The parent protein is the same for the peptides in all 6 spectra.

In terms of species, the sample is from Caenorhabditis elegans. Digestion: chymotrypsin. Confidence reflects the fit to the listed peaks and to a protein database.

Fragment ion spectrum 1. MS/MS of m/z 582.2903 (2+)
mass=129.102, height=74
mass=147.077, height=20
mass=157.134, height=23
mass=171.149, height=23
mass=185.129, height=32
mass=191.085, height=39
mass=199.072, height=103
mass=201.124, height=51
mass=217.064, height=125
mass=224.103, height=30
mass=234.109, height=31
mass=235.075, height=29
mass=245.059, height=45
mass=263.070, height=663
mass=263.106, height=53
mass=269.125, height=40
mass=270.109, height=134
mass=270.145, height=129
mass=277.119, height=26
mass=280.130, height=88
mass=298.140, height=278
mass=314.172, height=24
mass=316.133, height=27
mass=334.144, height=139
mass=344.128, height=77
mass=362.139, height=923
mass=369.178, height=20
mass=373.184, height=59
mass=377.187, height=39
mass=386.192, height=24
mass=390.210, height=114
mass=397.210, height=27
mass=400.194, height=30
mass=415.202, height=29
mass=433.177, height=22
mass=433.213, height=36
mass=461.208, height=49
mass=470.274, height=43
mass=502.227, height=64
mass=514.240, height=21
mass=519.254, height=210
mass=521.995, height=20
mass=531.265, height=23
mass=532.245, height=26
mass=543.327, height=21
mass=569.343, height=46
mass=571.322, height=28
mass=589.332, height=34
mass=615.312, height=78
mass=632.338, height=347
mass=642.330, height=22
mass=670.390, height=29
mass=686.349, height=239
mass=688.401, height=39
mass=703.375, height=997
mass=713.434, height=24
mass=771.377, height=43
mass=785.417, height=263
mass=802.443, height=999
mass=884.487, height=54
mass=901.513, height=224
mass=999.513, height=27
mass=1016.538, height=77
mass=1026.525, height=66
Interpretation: M[+15.9949]DVVAIERTN
Probability correct: 99%
Fragment ions:
mass=129.102, height=74 (?)
mass=147.077, height=20 (?)
mass=157.134, height=23 (int. AI-CO)
mass=171.149, height=23 (?)
mass=185.129, height=32 (int. AI)
mass=191.085, height=39 (?)
mass=199.072, height=103 (b(2)-CH4SO)
mass=201.124, height=51 (?)
mass=217.064, height=125 (?)
mass=224.103, height=30 (?)
mass=234.109, height=31 (y(2))
mass=235.075, height=29 (a(2))
mass=245.059, height=45 (b(2)-H2O)
mass=263.070, height=663 (b(2))
mass=263.106, height=53 (?)
mass=269.125, height=40 (?)
mass=270.109, height=134 (?)
mass=270.145, height=129 (?)
mass=277.119, height=26 (?)
mass=280.130, height=88 (?)
mass=298.140, height=278 (b(3)-CH4SO)
mass=314.172, height=24 (int. DVV)
mass=316.133, height=27 (?)
mass=334.144, height=139 (a(3))
mass=344.128, height=77 (b(3)-H2O)
mass=362.139, height=923 (b(3))
mass=369.178, height=20 (?)
mass=373.184, height=59 (y(3)-NH3)
mass=377.187, height=39 (?)
mass=386.192, height=24 (?)
mass=390.210, height=114 (y(3))
mass=397.210, height=27 (b(4)-CH4SO)
mass=400.194, height=30 (?)
mass=415.202, height=29 (?)
mass=433.177, height=22 (?)
mass=433.213, height=36 (a(4))
mass=461.208, height=49 (b(4))
mass=470.274, height=43 (int. AIER)
mass=502.227, height=64 (y(4)-NH3)
mass=514.240, height=21 (b(5)-H2O)
mass=519.254, height=210 (y(4))
mass=521.995, height=20 (?)
mass=531.265, height=23 (?)
mass=532.245, height=26 (b(5))
mass=543.327, height=21 (?)
mass=569.343, height=46 (?)
mass=571.322, height=28 (?)
mass=589.332, height=34 (?)
mass=615.312, height=78 (y(5)-NH3)
mass=632.338, height=347 (y(5))
mass=642.330, height=22 (?)
mass=670.390, height=29 (?)
mass=686.349, height=239 (y(6)-NH3)
mass=688.401, height=39 (?)
mass=703.375, height=997 (y(6))
mass=713.434, height=24 (?)
mass=771.377, height=43 (?)
mass=785.417, height=263 (y(7)-NH3)
mass=802.443, height=999 (y(7))
mass=884.487, height=54 (y(8)-NH3)
mass=901.513, height=224 (y(8))
mass=999.513, height=27 (y(9)-NH3)
mass=1016.538, height=77 (y(9))
mass=1026.525, height=66 (?)

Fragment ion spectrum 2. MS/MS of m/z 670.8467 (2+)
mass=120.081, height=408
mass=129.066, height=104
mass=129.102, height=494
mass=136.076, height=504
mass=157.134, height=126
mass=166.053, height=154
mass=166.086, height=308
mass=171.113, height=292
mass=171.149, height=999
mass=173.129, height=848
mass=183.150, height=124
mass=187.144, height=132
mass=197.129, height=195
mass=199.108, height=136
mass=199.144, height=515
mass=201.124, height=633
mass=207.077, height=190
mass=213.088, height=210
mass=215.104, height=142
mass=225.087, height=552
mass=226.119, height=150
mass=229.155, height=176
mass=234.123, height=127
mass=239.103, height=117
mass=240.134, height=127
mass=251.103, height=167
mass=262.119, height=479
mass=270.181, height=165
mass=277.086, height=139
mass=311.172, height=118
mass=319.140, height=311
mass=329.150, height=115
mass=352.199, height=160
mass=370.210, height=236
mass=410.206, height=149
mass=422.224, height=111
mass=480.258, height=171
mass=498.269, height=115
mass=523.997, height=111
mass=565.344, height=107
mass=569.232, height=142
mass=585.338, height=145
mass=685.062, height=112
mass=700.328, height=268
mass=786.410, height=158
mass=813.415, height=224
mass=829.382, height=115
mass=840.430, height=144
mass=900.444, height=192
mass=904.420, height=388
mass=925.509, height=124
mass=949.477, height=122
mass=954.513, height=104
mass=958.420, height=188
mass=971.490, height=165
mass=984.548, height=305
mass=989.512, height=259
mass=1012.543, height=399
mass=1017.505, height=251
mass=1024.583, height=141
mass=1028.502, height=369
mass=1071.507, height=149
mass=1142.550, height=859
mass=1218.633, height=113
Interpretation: VVAIERTNEYF
Probability correct: 99%
Fragment ions:
mass=120.081, height=408 (F immonium)
mass=129.066, height=104 (?)
mass=129.102, height=494 (?)
mass=136.076, height=504 (Y immonium)
mass=157.134, height=126 (?)
mass=166.053, height=154 (?)
mass=166.086, height=308 (y(1))
mass=171.113, height=292 (?)
mass=171.149, height=999 (a(2))
mass=173.129, height=848 (?)
mass=183.150, height=124 (?)
mass=187.144, height=132 (?)
mass=197.129, height=195 (?)
mass=199.108, height=136 (?)
mass=199.144, height=515 (b(2))
mass=201.124, height=633 (?)
mass=207.077, height=190 (?)
mass=213.088, height=210 (?)
mass=215.104, height=142 (?)
mass=225.087, height=552 (?)
mass=226.119, height=150 (?)
mass=229.155, height=176 (?)
mass=234.123, height=127 (?)
mass=239.103, height=117 (?)
mass=240.134, height=127 (?)
mass=251.103, height=167 (?)
mass=262.119, height=479 (?)
mass=270.181, height=165 (b(3))
mass=277.086, height=139 (?)
mass=311.172, height=118 (?)
mass=319.140, height=311 (?)
mass=329.150, height=115 (y(2))
mass=352.199, height=160 (?)
mass=370.210, height=236 (?)
mass=410.206, height=149 (?)
mass=422.224, height=111 (?)
mass=480.258, height=171 (?)
mass=498.269, height=115 (?)
mass=523.997, height=111 (?)
mass=565.344, height=107 (?)
mass=569.232, height=142 (?)
mass=585.338, height=145 (?)
mass=685.062, height=112 (?)
mass=700.328, height=268 (?)
mass=786.410, height=158 (?)
mass=813.415, height=224 (?)
mass=829.382, height=115 (y(6))
mass=840.430, height=144 (?)
mass=900.444, height=192 (?)
mass=904.420, height=388 (?)
mass=925.509, height=124 (?)
mass=949.477, height=122 (?)
mass=954.513, height=104 (?)
mass=958.420, height=188 (y(7))
mass=971.490, height=165 (?)
mass=984.548, height=305 (a(9))
mass=989.512, height=259 (?)
mass=1012.543, height=399 (b(9))
mass=1017.505, height=251 (?)
mass=1024.583, height=141 (?)
mass=1028.502, height=369 (?)
mass=1071.507, height=149 (y(8))
mass=1142.550, height=859 (y(9))
mass=1218.633, height=113 (?)

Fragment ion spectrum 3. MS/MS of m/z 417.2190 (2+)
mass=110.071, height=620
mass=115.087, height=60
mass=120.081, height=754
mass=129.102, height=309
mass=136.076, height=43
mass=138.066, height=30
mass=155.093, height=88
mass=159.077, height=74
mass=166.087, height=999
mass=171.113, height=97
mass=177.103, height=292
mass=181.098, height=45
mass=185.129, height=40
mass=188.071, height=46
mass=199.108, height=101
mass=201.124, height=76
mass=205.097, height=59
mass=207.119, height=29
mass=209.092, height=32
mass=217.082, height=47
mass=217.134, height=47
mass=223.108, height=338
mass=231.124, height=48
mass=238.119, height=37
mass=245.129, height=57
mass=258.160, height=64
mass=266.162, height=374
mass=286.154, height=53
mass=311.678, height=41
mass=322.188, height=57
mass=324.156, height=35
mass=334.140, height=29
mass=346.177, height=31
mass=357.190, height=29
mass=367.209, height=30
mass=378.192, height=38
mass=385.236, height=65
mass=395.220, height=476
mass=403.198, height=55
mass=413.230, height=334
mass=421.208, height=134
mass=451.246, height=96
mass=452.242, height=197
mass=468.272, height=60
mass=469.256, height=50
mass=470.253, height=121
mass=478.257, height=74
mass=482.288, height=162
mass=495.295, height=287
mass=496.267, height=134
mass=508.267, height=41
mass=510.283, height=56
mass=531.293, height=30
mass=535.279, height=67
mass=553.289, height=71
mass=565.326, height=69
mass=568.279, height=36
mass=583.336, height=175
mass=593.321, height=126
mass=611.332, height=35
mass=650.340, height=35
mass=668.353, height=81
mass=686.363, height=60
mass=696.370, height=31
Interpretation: HKFPTGF
Probability correct: 99%
Fragment ions:
mass=110.071, height=620 (H immonium)
mass=115.087, height=60 (?)
mass=120.081, height=754 (F immonium)
mass=129.102, height=309 (?)
mass=136.076, height=43 (?)
mass=138.066, height=30 (?)
mass=155.093, height=88 (?)
mass=159.077, height=74 (int. TG)
mass=166.087, height=999 (y(1))
mass=171.113, height=97 (int. PT-CO)
mass=177.103, height=292 (?)
mass=181.098, height=45 (int. PT-H2O)
mass=185.129, height=40 (?)
mass=188.071, height=46 (?)
mass=199.108, height=101 (int. PT)
mass=201.124, height=76 (?)
mass=205.097, height=59 (y(2)-H2O)
mass=207.119, height=29 (?)
mass=209.092, height=32 (?)
mass=217.082, height=47 (?)
mass=217.134, height=47 (int. FP-CO)
mass=223.108, height=338 (y(2))
mass=231.124, height=48 (?)
mass=238.119, height=37 (?)
mass=245.129, height=57 (int. FP)
mass=258.160, height=64 (?)
mass=266.162, height=374 (b(2))
mass=286.154, height=53 (?)
mass=311.678, height=41 (?)
mass=322.188, height=57 (?)
mass=324.156, height=35 (y(3))
mass=334.140, height=29 (?)
mass=346.177, height=31 (int. FPT)
mass=357.190, height=29 (?)
mass=367.209, height=30 (?)
mass=378.192, height=38 (?)
mass=385.236, height=65 (a(3))
mass=395.220, height=476 (b(3)-H2O)
mass=403.198, height=55 (y(4)-H2O)
mass=413.230, height=334 (b(3))
mass=421.208, height=134 (y(4))
mass=451.246, height=96 (?)
mass=452.242, height=197 (?)
mass=468.272, height=60 (?)
mass=469.256, height=50 (?)
mass=470.253, height=121 (?)
mass=478.257, height=74 (?)
mass=482.288, height=162 (a(4))
mass=495.295, height=287 (?)
mass=496.267, height=134 (?)
mass=508.267, height=41 (?)
mass=510.283, height=56 (b(4))
mass=531.293, height=30 (?)
mass=535.279, height=67 (?)
mass=553.289, height=71 (?)
mass=565.326, height=69 (?)
mass=568.279, height=36 (y(5))
mass=583.336, height=175 (a(5))
mass=593.321, height=126 (b(5)-H2O)
mass=611.332, height=35 (b(5))
mass=650.340, height=35 (b(6)-H2O)
mass=668.353, height=81 (b(6))
mass=686.363, height=60 (?)
mass=696.370, height=31 (y(6))

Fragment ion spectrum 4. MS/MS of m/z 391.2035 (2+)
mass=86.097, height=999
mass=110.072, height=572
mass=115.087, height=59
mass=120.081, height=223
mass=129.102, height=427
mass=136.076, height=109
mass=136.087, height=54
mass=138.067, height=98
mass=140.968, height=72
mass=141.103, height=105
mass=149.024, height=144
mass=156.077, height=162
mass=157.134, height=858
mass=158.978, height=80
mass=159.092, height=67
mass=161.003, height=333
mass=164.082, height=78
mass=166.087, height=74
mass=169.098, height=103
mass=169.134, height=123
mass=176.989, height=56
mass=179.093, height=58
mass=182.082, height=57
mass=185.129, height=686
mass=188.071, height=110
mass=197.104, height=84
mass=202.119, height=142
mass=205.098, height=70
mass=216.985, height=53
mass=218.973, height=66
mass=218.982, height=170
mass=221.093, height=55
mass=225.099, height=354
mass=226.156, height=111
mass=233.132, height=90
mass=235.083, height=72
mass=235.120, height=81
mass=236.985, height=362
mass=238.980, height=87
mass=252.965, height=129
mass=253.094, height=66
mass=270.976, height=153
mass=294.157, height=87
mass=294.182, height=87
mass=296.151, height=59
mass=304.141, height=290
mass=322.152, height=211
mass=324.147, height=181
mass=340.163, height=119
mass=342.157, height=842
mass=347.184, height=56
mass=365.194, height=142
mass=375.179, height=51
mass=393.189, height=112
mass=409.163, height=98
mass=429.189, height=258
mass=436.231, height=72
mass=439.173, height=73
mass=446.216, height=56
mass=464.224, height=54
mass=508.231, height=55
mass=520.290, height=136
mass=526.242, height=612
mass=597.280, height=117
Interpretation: LAAPSHW
Probability correct: 99%
Fragment ions:
mass=86.097, height=999 (L/I immonium)
mass=110.072, height=572 (H immonium)
mass=115.087, height=59 (?)
mass=120.081, height=223 (?)
mass=129.102, height=427 (?)
mass=136.076, height=109 (?)
mass=136.087, height=54 (?)
mass=138.067, height=98 (?)
mass=140.968, height=72 (?)
mass=141.103, height=105 (int. AP-CO)
mass=149.024, height=144 (?)
mass=156.077, height=162 (?)
mass=157.134, height=858 (a(2))
mass=158.978, height=80 (?)
mass=159.092, height=67 (W immonium)
mass=161.003, height=333 (?)
mass=164.082, height=78 (?)
mass=166.087, height=74 (?)
mass=169.098, height=103 (int. AP)
mass=169.134, height=123 (?)
mass=176.989, height=56 (?)
mass=179.093, height=58 (?)
mass=182.082, height=57 (?)
mass=185.129, height=686 (b(2))
mass=188.071, height=110 (?)
mass=197.104, height=84 (int. SH-CO)
mass=202.119, height=142 (?)
mass=205.098, height=70 (y(1))
mass=216.985, height=53 (?)
mass=218.973, height=66 (?)
mass=218.982, height=170 (?)
mass=221.093, height=55 (?)
mass=225.099, height=354 (int. SH)
mass=226.156, height=111 (?)
mass=233.132, height=90 (?)
mass=235.083, height=72 (?)
mass=235.120, height=81 (?)
mass=236.985, height=362 (?)
mass=238.980, height=87 (?)
mass=252.965, height=129 (?)
mass=253.094, height=66 (?)
mass=270.976, height=153 (?)
mass=294.157, height=87 (?)
mass=294.182, height=87 (?)
mass=296.151, height=59 (?)
mass=304.141, height=290 (int. PSH-H2O)
mass=322.152, height=211 (int. PSH)
mass=324.147, height=181 (y(2)-H2O)
mass=340.163, height=119 (?)
mass=342.157, height=842 (y(2))
mass=347.184, height=56 (?)
mass=365.194, height=142 (?)
mass=375.179, height=51 (?)
mass=393.189, height=112 (int. APSH)
mass=409.163, height=98 (?)
mass=429.189, height=258 (y(3))
mass=436.231, height=72 (?)
mass=439.173, height=73 (?)
mass=446.216, height=56 (?)
mass=464.224, height=54 (?)
mass=508.231, height=55 (y(4)-H2O)
mass=520.290, height=136 (?)
mass=526.242, height=612 (y(4))
mass=597.280, height=117 (y(5))

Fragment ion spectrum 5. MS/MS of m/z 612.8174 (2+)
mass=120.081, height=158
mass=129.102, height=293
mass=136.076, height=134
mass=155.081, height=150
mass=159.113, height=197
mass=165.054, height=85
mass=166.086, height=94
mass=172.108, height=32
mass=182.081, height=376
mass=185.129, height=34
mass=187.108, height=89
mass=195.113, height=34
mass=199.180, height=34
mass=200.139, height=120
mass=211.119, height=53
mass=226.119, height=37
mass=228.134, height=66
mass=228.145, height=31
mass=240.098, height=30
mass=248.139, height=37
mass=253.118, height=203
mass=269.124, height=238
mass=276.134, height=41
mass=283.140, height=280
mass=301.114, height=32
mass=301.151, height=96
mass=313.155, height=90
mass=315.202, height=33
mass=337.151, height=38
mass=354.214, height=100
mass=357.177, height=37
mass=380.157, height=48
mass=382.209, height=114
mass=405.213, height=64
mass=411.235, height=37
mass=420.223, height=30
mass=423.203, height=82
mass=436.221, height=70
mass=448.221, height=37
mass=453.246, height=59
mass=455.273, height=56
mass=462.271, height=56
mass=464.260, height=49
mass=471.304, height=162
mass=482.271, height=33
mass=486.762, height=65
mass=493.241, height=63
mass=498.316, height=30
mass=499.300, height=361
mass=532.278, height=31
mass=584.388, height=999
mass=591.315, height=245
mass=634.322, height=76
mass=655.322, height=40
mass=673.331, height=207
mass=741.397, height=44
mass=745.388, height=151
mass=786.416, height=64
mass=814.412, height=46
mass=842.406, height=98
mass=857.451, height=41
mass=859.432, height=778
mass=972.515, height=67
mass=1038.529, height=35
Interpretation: SVKFEPGNLAY
Probability correct: 99%
Fragment ions:
mass=120.081, height=158 (F immonium)
mass=129.102, height=293 (?)
mass=136.076, height=134 (Y immonium)
mass=155.081, height=150 (?)
mass=159.113, height=197 (a(2))
mass=165.054, height=85 (?)
mass=166.086, height=94 (?)
mass=172.108, height=32 (?)
mass=182.081, height=376 (y(1))
mass=185.129, height=34 (?)
mass=187.108, height=89 (b(2))
mass=195.113, height=34 (?)
mass=199.180, height=34 (?)
mass=200.139, height=120 (?)
mass=211.119, height=53 (?)
mass=226.119, height=37 (?)
mass=228.134, height=66 (?)
mass=228.145, height=31 (?)
mass=240.098, height=30 (?)
mass=248.139, height=37 (?)
mass=253.118, height=203 (y(2))
mass=269.124, height=238 (int. PGN)
mass=276.134, height=41 (?)
mass=283.140, height=280 (?)
mass=301.114, height=32 (?)
mass=301.151, height=96 (?)
mass=313.155, height=90 (?)
mass=315.202, height=33 (b(3))
mass=337.151, height=38 (?)
mass=354.214, height=100 (?)
mass=357.177, height=37 (?)
mass=380.157, height=48 (?)
mass=382.209, height=114 (int. PGNL)
mass=405.213, height=64 (int. KFE)
mass=411.235, height=37 (?)
mass=420.223, height=30 (?)
mass=423.203, height=82 (?)
mass=436.221, height=70 (?)
mass=448.221, height=37 (?)
mass=453.246, height=59 (int. PGNLA)
mass=455.273, height=56 (?)
mass=462.271, height=56 (b(4))
mass=464.260, height=49 (?)
mass=471.304, height=162 (?)
mass=482.271, height=33 (?)
mass=486.762, height=65 (b(9)^2+)
mass=493.241, height=63 (?)
mass=498.316, height=30 (?)
mass=499.300, height=361 (?)
mass=532.278, height=31 (?)
mass=584.388, height=999 (?)
mass=591.315, height=245 (b(5))
mass=634.322, height=76 (y(6))
mass=655.322, height=40 (?)
mass=673.331, height=207 (?)
mass=741.397, height=44 (?)
mass=745.388, height=151 (b(7))
mass=786.416, height=64 (?)
mass=814.412, height=46 (?)
mass=842.406, height=98 (b(8)-NH3)
mass=857.451, height=41 (?)
mass=859.432, height=778 (b(8))
mass=972.515, height=67 (b(9))
mass=1038.529, height=35 (y(9))

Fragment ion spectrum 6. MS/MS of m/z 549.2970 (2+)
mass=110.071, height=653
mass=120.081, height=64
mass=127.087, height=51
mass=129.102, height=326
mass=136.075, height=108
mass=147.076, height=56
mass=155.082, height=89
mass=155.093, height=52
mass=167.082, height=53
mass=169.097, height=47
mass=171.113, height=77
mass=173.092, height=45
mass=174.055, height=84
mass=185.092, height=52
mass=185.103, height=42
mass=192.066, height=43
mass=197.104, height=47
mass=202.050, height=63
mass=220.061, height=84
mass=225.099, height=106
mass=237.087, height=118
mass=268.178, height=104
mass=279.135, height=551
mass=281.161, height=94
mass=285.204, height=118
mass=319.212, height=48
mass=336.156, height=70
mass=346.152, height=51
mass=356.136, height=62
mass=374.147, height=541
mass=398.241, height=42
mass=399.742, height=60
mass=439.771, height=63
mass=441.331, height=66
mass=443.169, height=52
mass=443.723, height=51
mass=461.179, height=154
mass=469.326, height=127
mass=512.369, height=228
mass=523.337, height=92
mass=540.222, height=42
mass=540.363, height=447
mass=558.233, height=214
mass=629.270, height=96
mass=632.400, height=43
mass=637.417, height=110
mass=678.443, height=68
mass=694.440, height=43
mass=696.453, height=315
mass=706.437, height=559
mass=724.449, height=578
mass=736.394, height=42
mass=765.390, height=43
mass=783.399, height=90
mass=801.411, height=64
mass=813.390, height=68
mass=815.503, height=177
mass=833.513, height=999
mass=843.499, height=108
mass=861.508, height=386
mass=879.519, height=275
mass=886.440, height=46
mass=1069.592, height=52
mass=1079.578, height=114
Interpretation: KRLAAPSHW[+31.9898]
Probability correct: 90%
Fragment ions:
mass=110.071, height=653 (H immonium)
mass=120.081, height=64 (?)
mass=127.087, height=51 (?)
mass=129.102, height=326 (?)
mass=136.075, height=108 (?)
mass=147.076, height=56 (?)
mass=155.082, height=89 (?)
mass=155.093, height=52 (?)
mass=167.082, height=53 (int. PS-H2O)
mass=169.097, height=47 (int. AP)
mass=171.113, height=77 (?)
mass=173.092, height=45 (?)
mass=174.055, height=84 (?)
mass=185.092, height=52 (int. PS)
mass=185.103, height=42 (?)
mass=192.066, height=43 (?)
mass=197.104, height=47 (int. SH-CO)
mass=202.050, height=63 (?)
mass=220.061, height=84 (?)
mass=225.099, height=106 (int. SH)
mass=237.087, height=118 (y(1))
mass=268.178, height=104 (b(2)-NH3)
mass=279.135, height=551 (?)
mass=281.161, height=94 (?)
mass=285.204, height=118 (b(2))
mass=319.212, height=48 (b(6)^2+)
mass=336.156, height=70 (?)
mass=346.152, height=51 (?)
mass=356.136, height=62 (y(2)-H2O)
mass=374.147, height=541 (y(2))
mass=398.241, height=42 (?)
mass=399.742, height=60 (?)
mass=439.771, height=63 (?)
mass=441.331, height=66 (a(4))
mass=443.169, height=52 (y(3)-H2O)
mass=443.723, height=51 (?)
mass=461.179, height=154 (y(3))
mass=469.326, height=127 (b(4))
mass=512.369, height=228 (a(5))
mass=523.337, height=92 (b(5)-NH3)
mass=540.222, height=42 (y(4)-H2O)
mass=540.363, height=447 (b(5))
mass=558.233, height=214 (y(4))
mass=629.270, height=96 (y(5))
mass=632.400, height=43 (?)
mass=637.417, height=110 (b(6))
mass=678.443, height=68 (?)
mass=694.440, height=43 (?)
mass=696.453, height=315 (a(7))
mass=706.437, height=559 (b(7)-H2O)
mass=724.449, height=578 (b(7))
mass=736.394, height=42 (?)
mass=765.390, height=43 (?)
mass=783.399, height=90 (?)
mass=801.411, height=64 (?)
mass=813.390, height=68 (y(7))
mass=815.503, height=177 (?)
mass=833.513, height=999 (a(8))
mass=843.499, height=108 (b(8)-H2O)
mass=861.508, height=386 (b(8))
mass=879.519, height=275 (?)
mass=886.440, height=46 (?)
mass=1069.592, height=52 (?)
mass=1079.578, height=114 (?)

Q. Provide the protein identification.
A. Small ribosomal subunit protein eS4 (rps-4, Q9N3X2).

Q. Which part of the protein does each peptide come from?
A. KRLAAPSHW (9-17), LAAPSHW (11-17), HKFPTGF (79-85), MDVVAIERTN (86-95), VVAIERTNEYF (88-98), SVKFEPGNLAY (171-181).

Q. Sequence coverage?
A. The sequence coverage is 40 of 259 residues, equal to 15%.